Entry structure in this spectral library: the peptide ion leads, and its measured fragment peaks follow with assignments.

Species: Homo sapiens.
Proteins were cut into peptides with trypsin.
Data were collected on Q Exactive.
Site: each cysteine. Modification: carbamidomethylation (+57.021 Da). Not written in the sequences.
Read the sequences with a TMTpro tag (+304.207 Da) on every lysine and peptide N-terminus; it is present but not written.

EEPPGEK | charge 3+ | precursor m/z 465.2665
mz 281.1247 height 77,
mz 305.2142 height 127 id cleaved tag,
mz 323.2270 height 96,
mz 356.5239 height 57,
mz 388.2868 height 68,
mz 420.2453 height 123,
mz 434.2561 height 201 id b1,
mz 451.3188 height 493 id y1,
mz 459.3698 height 67,
mz 535.3046 height 100 id a2,
mz 549.2830 height 269,
mz 563.2988 height 999 id b2,
mz 580.3658 height 137 id y2,
mz 605.3364 height 85,
mz 637.3837 height 226 id y3,
mz 660.3507 height 105 id b3,
mz 734.4362 height 267 id y4
Est. probability: 99%